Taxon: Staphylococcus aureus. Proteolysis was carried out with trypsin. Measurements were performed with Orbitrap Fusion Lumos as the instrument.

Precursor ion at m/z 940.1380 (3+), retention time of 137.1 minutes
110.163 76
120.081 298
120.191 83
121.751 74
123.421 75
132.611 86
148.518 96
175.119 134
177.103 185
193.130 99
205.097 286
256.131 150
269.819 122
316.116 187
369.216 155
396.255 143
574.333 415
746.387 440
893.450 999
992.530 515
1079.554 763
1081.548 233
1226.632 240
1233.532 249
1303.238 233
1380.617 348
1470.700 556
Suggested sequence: GFVPASLISTDFIEDFSVFD[+57.0215]GQTIR
Conf.: tentative
Observed mass: 2817.392 Da
What each peak is:
893.450  y7
1079.554  y9
1470.700  y12
992.530  y8
746.387  y6
574.333  y5
120.081  Imm-F
205.097  b2
1226.632  y10
177.103  a2
369.216  internal PASL
256.131  internal PAS
175.119  y1